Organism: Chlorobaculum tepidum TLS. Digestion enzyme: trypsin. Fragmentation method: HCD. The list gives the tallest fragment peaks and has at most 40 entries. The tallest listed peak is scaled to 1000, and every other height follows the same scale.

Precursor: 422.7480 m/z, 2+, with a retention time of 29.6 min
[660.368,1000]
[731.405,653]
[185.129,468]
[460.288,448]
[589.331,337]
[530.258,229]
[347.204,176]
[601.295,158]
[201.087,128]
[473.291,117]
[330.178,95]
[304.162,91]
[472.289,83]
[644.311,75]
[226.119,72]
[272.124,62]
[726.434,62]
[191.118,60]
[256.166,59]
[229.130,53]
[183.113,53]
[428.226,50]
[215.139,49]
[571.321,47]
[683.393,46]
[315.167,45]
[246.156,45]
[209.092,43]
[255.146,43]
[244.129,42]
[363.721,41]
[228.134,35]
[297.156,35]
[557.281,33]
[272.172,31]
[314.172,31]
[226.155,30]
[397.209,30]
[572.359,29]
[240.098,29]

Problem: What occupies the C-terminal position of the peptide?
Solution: Arginine, R.

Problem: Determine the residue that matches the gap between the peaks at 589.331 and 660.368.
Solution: The spacing comes out at 71.037. That corresponds to alanine (A), residue mass 71.037.

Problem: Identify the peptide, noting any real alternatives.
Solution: LAAEITAR [99%]

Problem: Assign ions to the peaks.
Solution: 185.13: b2; 201.09: int. AE; 215.14: int. IT; 229.13: y2-NH3; 246.16: y2; 256.17: b3; 272.12: int. AAE; 314.17: int. AEI; 330.18: y3-NH3; 347.20: y3; 460.29: y4; 571.32: y5-H2O; 589.33: y5; 660.37: y6; 731.41: y7

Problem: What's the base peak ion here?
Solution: m/z 660.368: y6, the last 6 residues (AEITAR), charge 1+.

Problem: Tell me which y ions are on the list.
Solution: y2, y3, y4, y5, y6 and y7.

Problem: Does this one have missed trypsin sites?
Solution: No missed sites.